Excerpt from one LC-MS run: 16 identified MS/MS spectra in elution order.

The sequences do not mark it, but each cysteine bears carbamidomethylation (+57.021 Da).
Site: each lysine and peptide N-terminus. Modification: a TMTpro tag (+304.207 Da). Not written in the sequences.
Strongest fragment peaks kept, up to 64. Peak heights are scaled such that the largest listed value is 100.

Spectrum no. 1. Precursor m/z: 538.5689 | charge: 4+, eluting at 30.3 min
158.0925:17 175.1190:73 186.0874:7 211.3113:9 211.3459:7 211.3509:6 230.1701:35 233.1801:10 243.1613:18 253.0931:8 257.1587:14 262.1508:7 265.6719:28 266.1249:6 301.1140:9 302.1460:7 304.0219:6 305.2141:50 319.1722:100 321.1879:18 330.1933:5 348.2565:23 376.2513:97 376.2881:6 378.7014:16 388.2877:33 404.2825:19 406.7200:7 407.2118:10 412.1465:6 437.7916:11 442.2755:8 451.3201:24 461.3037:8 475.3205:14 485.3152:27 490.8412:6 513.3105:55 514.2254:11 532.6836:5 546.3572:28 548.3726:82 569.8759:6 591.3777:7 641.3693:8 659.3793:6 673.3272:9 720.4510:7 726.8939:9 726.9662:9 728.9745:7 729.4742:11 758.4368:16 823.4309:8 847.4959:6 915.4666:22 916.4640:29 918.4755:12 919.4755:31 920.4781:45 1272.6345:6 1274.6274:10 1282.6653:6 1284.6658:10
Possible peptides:
#1 AHQN[+0.9840]GQASAKPK selected as M+1: 0.90
Measured neutral mass: 2150.246 Da (M+1 peak); Stretches of unproven order: Q6-A7, S8-A9
Fragment ions:
257.1587,b2²⁺
301.1140,internal QN[+0.9840]G
305.2141,whole tag
321.1879,b3²⁺
348.2565,a1
376.2513,b1
378.7014,b4²⁺
407.2118,b5²⁺
451.3201,y1
485.3152,a2
490.8412,y3²⁺
513.3105,b2
548.3726,y2
569.8759,y5²⁺
591.3777,internal SAK
641.3693,b3

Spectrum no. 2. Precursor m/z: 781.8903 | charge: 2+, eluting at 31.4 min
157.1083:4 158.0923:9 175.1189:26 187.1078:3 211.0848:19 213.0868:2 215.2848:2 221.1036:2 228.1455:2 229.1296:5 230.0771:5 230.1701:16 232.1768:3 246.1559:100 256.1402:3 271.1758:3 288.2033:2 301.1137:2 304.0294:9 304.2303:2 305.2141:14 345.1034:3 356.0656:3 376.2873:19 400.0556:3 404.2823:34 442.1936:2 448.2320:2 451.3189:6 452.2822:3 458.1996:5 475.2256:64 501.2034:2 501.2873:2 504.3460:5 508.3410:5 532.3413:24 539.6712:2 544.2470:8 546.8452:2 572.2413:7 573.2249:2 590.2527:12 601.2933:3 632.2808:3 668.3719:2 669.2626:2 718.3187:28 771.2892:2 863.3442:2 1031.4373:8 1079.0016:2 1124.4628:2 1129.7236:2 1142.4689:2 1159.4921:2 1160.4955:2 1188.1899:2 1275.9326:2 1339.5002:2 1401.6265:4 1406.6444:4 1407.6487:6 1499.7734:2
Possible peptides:
#1 VQPASGEN[+0.9840]GGDAR: 0.99
Error: +0.2 ppm; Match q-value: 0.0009; Measured neutral mass: 1561.766 Da; Stretches of unproven order: P3-A4, S5-E7, G9-D11
Fragment ions:
157.1083,y1-H2O
158.0923,y1-NH3
175.1189,y1
228.1455,y2-H2O
229.1296,y2-NH3
230.0771,internal N[+0.9840]GG
246.1559,y2
301.1137,internal GGDA
305.2141,whole tag
345.1034,internal N[+0.9840]GGD
376.2873,a1
404.2823,b1
442.1936,internal PASGE
458.1996,y5-NH3
475.2256,y5
504.3460,a2
532.3413,b2
572.2413,y6-H2O
573.2249,y6-NH3
590.2527,y6
863.3442,y9
1031.4373,y11
1142.4689,y12-NH3
1159.4921,y12
1160.4955,y12 13C

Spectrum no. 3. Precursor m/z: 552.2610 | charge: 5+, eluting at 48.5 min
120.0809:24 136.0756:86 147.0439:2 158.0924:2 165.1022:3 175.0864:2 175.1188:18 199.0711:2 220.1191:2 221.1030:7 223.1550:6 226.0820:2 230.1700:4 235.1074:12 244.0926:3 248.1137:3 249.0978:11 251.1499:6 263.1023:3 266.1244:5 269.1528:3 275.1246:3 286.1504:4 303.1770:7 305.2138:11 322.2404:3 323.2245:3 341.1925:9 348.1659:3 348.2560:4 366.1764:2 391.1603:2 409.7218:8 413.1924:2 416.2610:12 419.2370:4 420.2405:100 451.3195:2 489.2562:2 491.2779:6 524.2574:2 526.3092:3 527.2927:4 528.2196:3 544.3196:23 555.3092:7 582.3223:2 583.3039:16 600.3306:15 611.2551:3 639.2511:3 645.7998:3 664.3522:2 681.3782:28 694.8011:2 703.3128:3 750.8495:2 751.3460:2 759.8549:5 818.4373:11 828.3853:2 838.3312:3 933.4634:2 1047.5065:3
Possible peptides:
#1 DYQDFQHLDNENDHHQLQR selected as M+1: 0.99
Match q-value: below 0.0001; Measured neutral mass: 2756.269 Da (M+1 peak); Stretches of unproven order: Q3-Q6, N10-E11
Fragment ions:
120.0809,F immonium
136.0756,Y immonium
158.0924,y1-NH3
175.1188,y1
223.1550,internal HL-CO
235.1074,internal DF-CO
244.0926,internal QD
251.1499,internal HL
263.1023,internal DF
266.1244,internal QH
275.1246,internal HH
286.1504,y2-NH3
303.1770,y2
305.2138,whole tag
341.1925,y5²⁺
366.1764,internal HLD
391.1603,internal QDF
409.7218,y6²⁺
413.1924,internal FQH
416.2610,y3
420.2405,b1
524.2574,y8²⁺
526.3092,y4-H2O
527.2927,y4-NH3
528.2196,internal DFQH
544.3196,y4
555.3092,a2
583.3039,b2
645.7998,y10²⁺
664.3522,y5-NH3
681.3782,y5
694.8011,y11-NH3²⁺
703.3128,y11²⁺
750.8495,y12-H2O²⁺
751.3460,y12-NH3²⁺
759.8549,y12²⁺
818.4373,y6
828.3853,y13²⁺
933.4634,y7
1047.5065,y8

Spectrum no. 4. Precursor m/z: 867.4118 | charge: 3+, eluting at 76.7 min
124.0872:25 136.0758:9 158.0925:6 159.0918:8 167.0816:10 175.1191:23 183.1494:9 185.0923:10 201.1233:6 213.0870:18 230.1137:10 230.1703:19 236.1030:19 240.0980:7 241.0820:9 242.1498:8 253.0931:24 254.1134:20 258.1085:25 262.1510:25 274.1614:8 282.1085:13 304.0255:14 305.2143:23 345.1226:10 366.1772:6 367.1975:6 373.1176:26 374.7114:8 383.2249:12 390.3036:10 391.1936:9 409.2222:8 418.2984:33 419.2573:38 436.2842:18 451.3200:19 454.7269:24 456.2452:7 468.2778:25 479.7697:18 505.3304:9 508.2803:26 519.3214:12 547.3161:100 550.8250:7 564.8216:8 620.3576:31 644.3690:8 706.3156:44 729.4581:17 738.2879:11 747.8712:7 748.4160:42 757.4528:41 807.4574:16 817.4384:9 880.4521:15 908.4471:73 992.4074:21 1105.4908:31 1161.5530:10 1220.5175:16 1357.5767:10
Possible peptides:
#1 NQPLPDCIHDIGNDWEESR selected as M+1: 0.99
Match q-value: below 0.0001; Measured neutral mass: 2599.214 Da (M+1 peak); Stretches of unproven order: P5-I8, G12-D14, W15-E16
Fragment ions:
158.0925,y1-NH3
159.0918,W immonium
175.1191,y1
262.1510,y2
305.2143,whole tag
366.1772,internal IHD
373.1176,internal PDC
391.1936,y3
419.2573,b1
519.3214,a2
547.3161,b2
644.3690,b3
706.3156,y5
729.4581,a4
738.2879,internal PDCIHD
747.8712,b10²⁺
757.4528,b4
992.4074,y8
1105.4908,y9
1220.5175,y10
1357.5767,y11

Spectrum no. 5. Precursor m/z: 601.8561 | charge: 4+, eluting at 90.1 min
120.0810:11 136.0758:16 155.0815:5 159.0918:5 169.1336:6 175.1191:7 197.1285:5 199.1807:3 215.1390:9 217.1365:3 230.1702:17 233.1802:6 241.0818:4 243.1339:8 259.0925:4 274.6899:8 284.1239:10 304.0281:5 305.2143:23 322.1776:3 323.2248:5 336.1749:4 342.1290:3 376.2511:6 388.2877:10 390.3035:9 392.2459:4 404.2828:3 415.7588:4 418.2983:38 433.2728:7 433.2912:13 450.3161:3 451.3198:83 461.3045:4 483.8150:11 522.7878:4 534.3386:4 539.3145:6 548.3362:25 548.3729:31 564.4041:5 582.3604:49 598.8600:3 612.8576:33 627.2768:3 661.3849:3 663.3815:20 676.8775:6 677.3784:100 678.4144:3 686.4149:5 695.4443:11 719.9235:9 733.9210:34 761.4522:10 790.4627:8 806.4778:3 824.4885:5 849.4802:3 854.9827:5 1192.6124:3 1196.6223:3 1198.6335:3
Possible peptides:
#1 QKTEEELLEIMK selected as M+1: 0.99
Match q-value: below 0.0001; Measured neutral mass: 2403.395 Da (M+1 peak); Stretches of unproven order: none
Fragment ions:
215.1390,internal EL-CO
241.0818,internal EE-H2O
243.1339,internal EL
259.0925,internal EE
305.2143,whole tag
433.2728,b1
433.2912,b2²⁺
451.3198,y1
483.8150,b3²⁺
548.3362,b4²⁺
582.3604,y2
612.8576,b5²⁺
677.3784,b6²⁺
678.4144,y3-NH3
695.4443,y3
733.9210,b7²⁺
790.4627,b8²⁺
806.4778,y4-H2O
824.4885,y4
854.9827,b9²⁺

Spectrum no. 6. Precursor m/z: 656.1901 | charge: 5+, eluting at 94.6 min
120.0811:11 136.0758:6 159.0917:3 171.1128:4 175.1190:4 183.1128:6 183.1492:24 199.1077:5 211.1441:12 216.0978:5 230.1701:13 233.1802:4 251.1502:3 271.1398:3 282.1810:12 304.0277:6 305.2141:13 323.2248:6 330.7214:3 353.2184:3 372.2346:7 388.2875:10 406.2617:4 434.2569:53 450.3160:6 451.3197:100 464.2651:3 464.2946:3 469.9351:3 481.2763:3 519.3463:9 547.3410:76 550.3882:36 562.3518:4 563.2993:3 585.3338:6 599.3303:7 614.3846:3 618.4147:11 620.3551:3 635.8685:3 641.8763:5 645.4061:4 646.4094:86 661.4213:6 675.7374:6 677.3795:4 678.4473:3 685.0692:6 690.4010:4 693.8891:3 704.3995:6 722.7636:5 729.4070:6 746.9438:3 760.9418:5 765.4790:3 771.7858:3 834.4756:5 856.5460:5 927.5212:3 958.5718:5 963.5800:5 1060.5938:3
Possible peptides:
#1 ELVPIAAQLDKEHLFPTSQVK selected as M+1: 0.99
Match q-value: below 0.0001; Measured neutral mass: 3275.914 Da (M+1 peak); Stretches of unproven order: P4-I5, A6-E12, P16-T17
Fragment ions:
120.0811,F immonium
171.1128,internal PT-CO
183.1492,internal PI-CO
199.1077,internal PT
211.1441,internal PI
216.0978,internal SQ
251.1502,internal HL
271.1398,internal AAQ
282.1810,internal PIA
305.2141,whole tag
353.2184,internal PIAA
406.2617,a1
434.2569,b1
451.3197,y1
481.2763,internal PIAAQ
519.3463,a2
547.3410,b2
550.3882,y2
562.3518,internal KE
618.4147,a3
646.4094,b3
661.4213,y3-NH3
677.3795,internal DKE
678.4473,y3
685.0692,b13³⁺
722.7636,b14³⁺
765.4790,y4
771.7858,b15³⁺
856.5460,b5
958.5718,b12²⁺
963.5800,y6

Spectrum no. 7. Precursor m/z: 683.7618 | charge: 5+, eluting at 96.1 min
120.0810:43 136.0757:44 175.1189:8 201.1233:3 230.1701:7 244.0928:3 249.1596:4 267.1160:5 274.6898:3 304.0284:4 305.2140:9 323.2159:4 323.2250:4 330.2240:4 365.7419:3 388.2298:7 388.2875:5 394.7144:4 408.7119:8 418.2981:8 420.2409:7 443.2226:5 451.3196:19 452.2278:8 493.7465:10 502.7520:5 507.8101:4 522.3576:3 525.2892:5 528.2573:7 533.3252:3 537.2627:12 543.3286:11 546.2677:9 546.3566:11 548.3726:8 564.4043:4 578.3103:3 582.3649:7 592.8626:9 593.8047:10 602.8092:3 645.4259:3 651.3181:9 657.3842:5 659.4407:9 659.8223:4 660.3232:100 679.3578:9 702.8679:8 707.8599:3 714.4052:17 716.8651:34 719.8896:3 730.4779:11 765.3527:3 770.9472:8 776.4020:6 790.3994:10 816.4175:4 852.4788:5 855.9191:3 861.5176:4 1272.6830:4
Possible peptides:
#1 DGTTHSTSLDLFMYLNEVAGKHGVGR selected as M+1: 0.99
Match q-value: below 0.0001; Measured neutral mass: 3413.773 Da (M+1 peak); Stretches of unproven order: G2-T3, G20-K21, G23-G25
Fragment ions:
120.0810,F immonium
136.0757,Y immonium
175.1189,y1
201.1233,internal SL
244.0928,internal NE
305.2140,whole tag
388.2298,y4
408.7119,b5²⁺
420.2409,b1
443.2226,b6-H2O²⁺
452.2278,b6²⁺
493.7465,b7-H2O²⁺
502.7520,b7²⁺
507.8101,y7²⁺
525.2892,y5
537.2627,b8-H2O²⁺
543.3286,y8²⁺
546.2677,b8²⁺
578.3103,b3
592.8626,y9²⁺
593.8047,b9-H2O²⁺
602.8092,b9²⁺
651.3181,b10-H2O²⁺
657.3842,y10²⁺
660.3232,b10²⁺
679.3578,b4
707.8599,b11-H2O²⁺
714.4052,y11²⁺
716.8651,b11²⁺
770.9472,y12²⁺
790.3994,b12²⁺
816.4175,b5
852.4788,y13²⁺
855.9191,b13²⁺

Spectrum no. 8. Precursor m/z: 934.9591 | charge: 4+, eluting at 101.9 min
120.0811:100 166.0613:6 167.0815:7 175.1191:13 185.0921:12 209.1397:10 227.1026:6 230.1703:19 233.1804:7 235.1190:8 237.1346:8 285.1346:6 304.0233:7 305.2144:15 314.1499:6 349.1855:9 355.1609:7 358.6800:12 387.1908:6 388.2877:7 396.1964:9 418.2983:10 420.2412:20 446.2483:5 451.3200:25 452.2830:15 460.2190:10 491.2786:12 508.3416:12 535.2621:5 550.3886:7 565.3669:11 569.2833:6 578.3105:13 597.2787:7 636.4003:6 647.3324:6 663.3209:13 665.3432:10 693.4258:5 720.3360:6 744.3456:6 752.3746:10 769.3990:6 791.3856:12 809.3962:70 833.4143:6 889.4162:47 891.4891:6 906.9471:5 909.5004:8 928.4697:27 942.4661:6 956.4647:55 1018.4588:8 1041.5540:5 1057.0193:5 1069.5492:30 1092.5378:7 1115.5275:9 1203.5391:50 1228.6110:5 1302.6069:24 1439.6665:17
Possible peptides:
#1 DASSSGFLPSFQHFATQAIHVGQEPEQWSSR selected as M+1: 0.99
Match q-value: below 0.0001; Measured neutral mass: 3735.807 Da (M+1 peak); Stretches of unproven order: P9-H13, T16-Q17, G22-Q23, P25-E26
Fragment ions:
120.0811,F immonium
167.0815,internal PS-H2O
175.1191,y1
185.0921,internal PS
209.1397,internal HV-CO
227.1026,internal EP
237.1346,internal HV
285.1346,internal HF
305.2144,whole tag
349.1855,y3
355.1609,internal QEP
420.2412,b1
460.2190,internal PSFQ
491.2786,b2
535.2621,y4
578.3105,b3
597.2787,internal PSFQH
647.3324,b4-H2O
663.3209,y5
665.3432,b4
720.3360,y12²⁺
744.3456,internal PSFQHF
752.3746,b5
791.3856,b6-H2O
809.3962,b6
833.4143,b13²⁺
889.4162,y7
906.9471,b14²⁺
928.4697,a7
942.4661,b15²⁺
956.4647,b7
1018.4588,y8
1041.5540,a8
1057.0193,b17²⁺
1069.5492,b8
1092.5378,b18²⁺
1203.5391,y10
1302.6069,y11
1439.6665,y12

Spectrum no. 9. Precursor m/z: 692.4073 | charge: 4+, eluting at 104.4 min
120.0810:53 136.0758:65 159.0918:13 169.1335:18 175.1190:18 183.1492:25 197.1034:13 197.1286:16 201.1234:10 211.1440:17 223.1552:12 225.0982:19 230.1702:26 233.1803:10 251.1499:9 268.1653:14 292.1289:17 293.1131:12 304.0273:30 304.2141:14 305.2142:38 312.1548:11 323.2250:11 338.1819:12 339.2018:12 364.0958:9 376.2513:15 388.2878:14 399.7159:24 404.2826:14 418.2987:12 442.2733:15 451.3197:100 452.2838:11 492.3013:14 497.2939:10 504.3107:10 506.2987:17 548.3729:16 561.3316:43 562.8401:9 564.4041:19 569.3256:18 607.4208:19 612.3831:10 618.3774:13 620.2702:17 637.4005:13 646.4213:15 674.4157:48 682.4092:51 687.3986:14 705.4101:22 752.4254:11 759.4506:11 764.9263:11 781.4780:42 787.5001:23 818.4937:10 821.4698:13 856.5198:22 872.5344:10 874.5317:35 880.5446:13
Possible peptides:
#1 AQGLISHIIYAQTLVMDKR selected as M+1: 0.99
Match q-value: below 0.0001; Measured neutral mass: 2765.600 Da (M+1 peak); Stretches of unproven order: Y10-D17
Fragment ions:
136.0758,Y immonium
175.1190,y1
304.2141,y2²⁺
305.2142,whole tag
338.1819,internal ISH
376.2513,b1
497.2939,b7-H2O²⁺
504.3107,b2
506.2987,b7²⁺
561.3316,b3
562.8401,b8²⁺
607.4208,y2
646.4213,a4
674.4157,b4
764.9263,y10²⁺
787.5001,b5
821.4698,y11²⁺
856.5198,b6-H2O
874.5317,b6

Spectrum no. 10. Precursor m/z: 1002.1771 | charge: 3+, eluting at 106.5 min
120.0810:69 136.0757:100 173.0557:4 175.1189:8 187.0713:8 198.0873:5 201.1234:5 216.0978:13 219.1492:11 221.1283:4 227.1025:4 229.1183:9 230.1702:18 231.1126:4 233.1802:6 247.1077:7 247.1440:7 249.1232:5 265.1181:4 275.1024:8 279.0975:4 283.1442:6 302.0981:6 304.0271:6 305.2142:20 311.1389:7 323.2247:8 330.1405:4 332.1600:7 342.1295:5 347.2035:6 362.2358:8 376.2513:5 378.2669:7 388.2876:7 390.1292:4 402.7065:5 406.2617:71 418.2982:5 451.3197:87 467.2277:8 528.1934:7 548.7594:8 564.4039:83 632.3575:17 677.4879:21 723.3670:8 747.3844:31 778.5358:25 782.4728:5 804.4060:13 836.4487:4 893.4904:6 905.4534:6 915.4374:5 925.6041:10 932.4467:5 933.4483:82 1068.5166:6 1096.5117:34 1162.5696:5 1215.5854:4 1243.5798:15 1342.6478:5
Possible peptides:
#1 TPEDGEYFVEYDGGNTFTILK selected as M+1: 0.99
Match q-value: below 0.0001; Measured neutral mass: 3003.509 Da (M+1 peak); Stretches of unproven order: P2-E3, E10-T16
Fragment ions:
120.0810,F immonium
136.0757,Y immonium
173.0557,internal DG
187.0713,internal GE
198.0873,internal NT-H2O
201.1234,internal VE-CO
216.0978,internal NT
219.1492,internal FV-CO
221.1283,internal TF-CO
227.1025,internal PE
229.1183,internal VE
231.1126,internal TF-H2O
247.1440,internal FV
249.1232,internal TF
279.0975,internal YD
283.1442,internal YF-CO
302.0981,internal EDG
305.2142,whole tag
311.1389,internal YF
330.1405,internal GGNT
342.1295,internal PED
378.2669,a1
406.2617,b1
451.3197,y1
528.1934,internal PEDGE
564.4039,y2
632.3575,b3
677.4879,y3
747.3844,b4
778.5358,y4
804.4060,b5
905.4534,a6
915.4374,b6-H2O
925.6041,y5
933.4483,b6
1068.5166,a7
1096.5117,b7
1215.5854,a8
1243.5798,b8
1342.6478,b9

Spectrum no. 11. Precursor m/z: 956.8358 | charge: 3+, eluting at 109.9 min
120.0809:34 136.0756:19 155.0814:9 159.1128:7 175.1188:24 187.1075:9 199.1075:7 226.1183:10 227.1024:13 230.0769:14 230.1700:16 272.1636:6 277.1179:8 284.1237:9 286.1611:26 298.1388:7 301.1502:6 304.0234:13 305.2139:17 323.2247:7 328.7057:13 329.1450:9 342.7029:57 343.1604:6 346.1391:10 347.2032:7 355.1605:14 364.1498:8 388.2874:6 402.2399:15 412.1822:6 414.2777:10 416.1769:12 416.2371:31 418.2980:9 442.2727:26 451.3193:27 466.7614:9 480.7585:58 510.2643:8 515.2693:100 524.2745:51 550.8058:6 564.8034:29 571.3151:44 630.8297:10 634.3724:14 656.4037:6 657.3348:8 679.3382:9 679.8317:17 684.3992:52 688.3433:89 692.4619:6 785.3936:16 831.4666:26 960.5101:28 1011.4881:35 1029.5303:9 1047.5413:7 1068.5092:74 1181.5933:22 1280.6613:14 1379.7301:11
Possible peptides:
#1 HELFESVNDIVVLGPEQFYATR selected as M+1: 0.99
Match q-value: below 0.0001; Measured neutral mass: 2867.486 Da (M+1 peak); Stretches of unproven order: V7-N8, P15-E16, A20-T21
Fragment ions:
120.0809,F immonium
136.0756,Y immonium
155.0814,internal GP
159.1128,internal SV-CO
175.1188,y1
187.1075,internal SV
199.1075,internal PE-CO
227.1024,internal PE
230.0769,internal ND
277.1179,internal FE
284.1237,internal GPE
286.1611,b2²⁺
301.1502,internal SVN
305.2139,whole tag
329.1450,internal VND
342.7029,b3²⁺
343.1604,internal NDI
346.1391,internal FES-H2O
347.2032,y3
355.1605,internal PEQ
364.1498,internal FES
412.1822,internal GPEQ
414.2777,a1
416.1769,internal SVND
416.2371,b4²⁺
442.2727,b1
480.7585,b5²⁺
510.2643,y4
515.2693,b6-H2O²⁺
524.2745,b6²⁺
564.8034,b7-H2O²⁺
571.3151,b2
630.8297,b8²⁺
656.4037,a3
657.3348,y5
679.3382,b9-H2O²⁺
679.8317,b9-NH3²⁺
684.3992,b3
688.3433,b9²⁺
785.3936,y6
831.4666,b4
960.5101,b5
1011.4881,y8
1029.5303,b6-H2O
1047.5413,b6
1068.5092,y9
1181.5933,y10
1280.6613,y11
1379.7301,y12

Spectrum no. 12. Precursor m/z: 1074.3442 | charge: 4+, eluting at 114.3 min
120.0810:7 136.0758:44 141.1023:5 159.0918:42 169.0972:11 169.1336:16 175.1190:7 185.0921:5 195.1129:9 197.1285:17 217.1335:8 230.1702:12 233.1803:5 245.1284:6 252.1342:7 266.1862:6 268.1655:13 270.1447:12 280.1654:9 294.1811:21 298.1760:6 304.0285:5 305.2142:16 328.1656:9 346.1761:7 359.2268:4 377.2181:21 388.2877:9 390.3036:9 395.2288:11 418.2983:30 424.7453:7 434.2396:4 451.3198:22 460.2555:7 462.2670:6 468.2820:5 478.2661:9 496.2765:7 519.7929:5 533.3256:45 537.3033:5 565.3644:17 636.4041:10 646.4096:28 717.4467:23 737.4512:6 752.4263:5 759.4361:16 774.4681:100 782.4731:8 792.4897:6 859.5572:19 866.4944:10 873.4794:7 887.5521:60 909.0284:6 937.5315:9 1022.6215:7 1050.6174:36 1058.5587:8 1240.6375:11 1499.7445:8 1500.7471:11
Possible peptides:
#1 IDIAGIYPPVTTPFTATAEVDYGKLEENLNK selected as M+2: 0.90
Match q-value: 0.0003; Measured neutral mass: 4293.348 Da (M+2 peak); Stretches of unproven order: P8-E27, N28-L29
Fragment ions:
120.0810,F immonium
136.0758,Y immonium
169.1336,internal PV-CO
195.1129,internal PP
197.1285,internal PV
217.1335,internal PF-CO
245.1284,internal PF
280.1654,internal PVT-H2O
294.1811,internal PPV
298.1760,internal PVT
305.2142,whole tag
328.1656,internal TPF-H2O
346.1761,internal TPF
390.3036,a1
395.2288,internal PPVT
418.2983,b1
451.3198,y1
496.2765,internal PPVTT
533.3256,b2
565.3644,y2
646.4096,b3
717.4467,b4
774.4681,b5
792.4897,y4
859.5572,a6
887.5521,b6
1022.6215,a7
1050.6174,b7

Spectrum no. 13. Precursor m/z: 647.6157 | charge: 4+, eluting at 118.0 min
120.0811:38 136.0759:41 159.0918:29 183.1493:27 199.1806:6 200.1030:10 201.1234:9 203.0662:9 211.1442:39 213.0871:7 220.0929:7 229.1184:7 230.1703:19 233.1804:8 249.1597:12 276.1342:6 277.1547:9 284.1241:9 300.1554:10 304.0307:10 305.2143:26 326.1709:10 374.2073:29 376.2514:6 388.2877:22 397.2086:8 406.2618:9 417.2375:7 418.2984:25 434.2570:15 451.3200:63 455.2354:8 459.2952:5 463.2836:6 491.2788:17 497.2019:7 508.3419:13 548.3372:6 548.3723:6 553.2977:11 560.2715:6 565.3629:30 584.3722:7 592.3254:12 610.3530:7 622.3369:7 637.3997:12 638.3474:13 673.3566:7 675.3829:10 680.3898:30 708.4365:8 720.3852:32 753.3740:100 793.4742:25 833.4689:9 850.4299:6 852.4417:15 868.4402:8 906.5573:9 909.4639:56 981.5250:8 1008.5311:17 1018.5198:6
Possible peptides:
#1 EGFDVGVIADPLYILDNK selected as M+1: 0.99
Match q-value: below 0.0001; Measured neutral mass: 2586.434 Da (M+1 peak); Stretches of unproven order: I8-Y13
Fragment ions:
120.0811,F immonium
136.0759,Y immonium
183.1493,internal PL-CO
201.1234,internal LD-CO
211.1442,internal PL
213.0871,internal DP
229.1184,internal LD
249.1597,internal LY-CO
277.1547,internal LY
284.1241,internal ADP
300.1554,internal IAD
305.2143,whole tag
326.1709,internal DPL
374.2073,internal PLY
397.2086,internal IADP
406.2618,a1
434.2570,b1
451.3200,y1
463.2836,a2
491.2788,b2
548.3372,y2-NH3
565.3629,y2
610.3530,a3
638.3474,b3
680.3898,y3
753.3740,b4
793.4742,y4
852.4417,b5
906.5573,y5
909.4639,b6
1008.5311,b7

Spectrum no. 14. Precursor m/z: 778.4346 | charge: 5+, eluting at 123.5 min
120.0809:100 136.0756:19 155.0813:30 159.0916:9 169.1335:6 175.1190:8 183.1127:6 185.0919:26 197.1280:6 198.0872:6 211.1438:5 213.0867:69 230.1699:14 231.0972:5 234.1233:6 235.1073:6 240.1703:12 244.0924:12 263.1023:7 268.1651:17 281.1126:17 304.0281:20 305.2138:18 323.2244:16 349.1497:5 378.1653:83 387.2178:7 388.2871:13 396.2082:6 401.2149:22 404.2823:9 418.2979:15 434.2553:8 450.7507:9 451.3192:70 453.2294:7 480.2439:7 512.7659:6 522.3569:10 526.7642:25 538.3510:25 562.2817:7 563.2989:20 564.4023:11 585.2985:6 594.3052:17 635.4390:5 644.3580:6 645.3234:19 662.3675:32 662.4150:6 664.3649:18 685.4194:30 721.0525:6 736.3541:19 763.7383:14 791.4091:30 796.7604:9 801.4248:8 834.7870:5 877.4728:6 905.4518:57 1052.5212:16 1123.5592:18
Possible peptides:
#1 LMDHVGTEPSIKEDQVIQLMNTIFSK selected as M+2: 0.90
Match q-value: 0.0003; Measured neutral mass: 3887.137 Da (M+2 peak); Stretches of unproven order: M2-D3, G6-E8, P9-D14, I17-I23
Fragment ions:
120.0809,F immonium
305.2138,whole tag
401.2149,b4²⁺
418.2979,b1
450.7507,b5²⁺
451.3192,y1
538.3510,y2
585.2985,b8-H2O²⁺
594.3052,b8²⁺
664.3649,b3
685.4194,y3
721.0525,b14³⁺
763.7383,b15³⁺
796.7604,b16³⁺
801.4248,b4

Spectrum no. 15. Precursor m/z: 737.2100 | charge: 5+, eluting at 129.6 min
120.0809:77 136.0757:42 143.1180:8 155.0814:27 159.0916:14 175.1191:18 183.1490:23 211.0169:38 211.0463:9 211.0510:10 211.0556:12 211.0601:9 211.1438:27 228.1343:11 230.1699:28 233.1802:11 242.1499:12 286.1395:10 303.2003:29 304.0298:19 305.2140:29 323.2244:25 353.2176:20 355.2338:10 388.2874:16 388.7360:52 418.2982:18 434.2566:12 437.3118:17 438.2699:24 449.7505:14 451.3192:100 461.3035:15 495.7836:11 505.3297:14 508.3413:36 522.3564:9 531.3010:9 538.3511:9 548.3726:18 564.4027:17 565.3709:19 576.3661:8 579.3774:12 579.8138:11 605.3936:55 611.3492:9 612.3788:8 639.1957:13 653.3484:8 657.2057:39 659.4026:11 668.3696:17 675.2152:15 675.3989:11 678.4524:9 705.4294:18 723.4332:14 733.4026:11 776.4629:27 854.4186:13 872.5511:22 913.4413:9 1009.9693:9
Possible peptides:
#1 ESFGEDTGFM[+15.9949]AEVLNAIPILLQIPGLPGK selected as M+1: 0.90
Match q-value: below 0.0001; Measured neutral mass: 3681.014 Da (M+1 peak); Stretches of unproven order: S2-E5, D6-I23, P24-L26
Fragment ions:
120.0809,F immonium
303.2003,y3²⁺
305.2140,whole tag
355.2338,internal LLQ
434.2566,b1
437.3118,internal IPIL
451.3192,y1
508.3413,y2
565.3709,internal PILLQ
605.3936,y3
678.4524,internal PILLQI
733.4026,parent-H2O⁵⁺
854.4186,b5
872.5511,y6

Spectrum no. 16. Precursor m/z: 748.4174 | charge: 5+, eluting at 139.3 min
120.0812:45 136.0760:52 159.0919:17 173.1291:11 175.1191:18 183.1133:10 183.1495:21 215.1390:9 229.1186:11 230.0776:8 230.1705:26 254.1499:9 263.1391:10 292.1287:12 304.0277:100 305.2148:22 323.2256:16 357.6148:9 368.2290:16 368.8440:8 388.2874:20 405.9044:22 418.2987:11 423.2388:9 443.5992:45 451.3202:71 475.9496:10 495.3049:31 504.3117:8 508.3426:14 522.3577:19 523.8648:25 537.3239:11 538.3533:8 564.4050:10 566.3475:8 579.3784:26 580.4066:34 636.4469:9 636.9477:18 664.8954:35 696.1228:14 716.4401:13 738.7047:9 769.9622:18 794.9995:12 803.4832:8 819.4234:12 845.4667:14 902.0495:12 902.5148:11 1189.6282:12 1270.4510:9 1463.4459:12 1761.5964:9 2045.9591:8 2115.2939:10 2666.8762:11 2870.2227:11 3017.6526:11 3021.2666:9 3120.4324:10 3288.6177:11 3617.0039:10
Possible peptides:
#1 DKHPELPLAVYQVSGEFAMLWHGAK selected as M+2: 0.99
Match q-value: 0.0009; Measured neutral mass: 3737.051 Da (M+2 peak); Stretches of unproven order: D1-H3, P4-E5, V10-V13, S14-L20
Fragment ions:
120.0812,F immonium
136.0760,Y immonium
159.0919,W immonium
305.2148,whole tag
405.9044,b5³⁺
443.5992,b6³⁺
451.3202,y1
475.9496,b7³⁺
495.3049,b3²⁺
522.3577,y2
537.3239,b9³⁺
579.3784,y3
664.8954,b6²⁺
716.4401,y4
769.9622,b8²⁺
819.4234,y12²⁺
902.5148,y5

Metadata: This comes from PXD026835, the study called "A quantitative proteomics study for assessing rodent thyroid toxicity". Organism of origin: Rattus norvegicus. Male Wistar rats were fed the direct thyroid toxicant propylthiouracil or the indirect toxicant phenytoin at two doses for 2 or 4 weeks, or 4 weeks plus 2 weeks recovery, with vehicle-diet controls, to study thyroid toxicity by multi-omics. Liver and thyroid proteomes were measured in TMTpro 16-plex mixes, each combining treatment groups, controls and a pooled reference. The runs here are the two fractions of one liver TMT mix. The sample: strain: Wistar (RjHan:WI), male; material: liver; fraction: 2. Digestion of the proteins employed trypsin. Acquisition details: instrument Q Exactive HF, fragmentation HCD.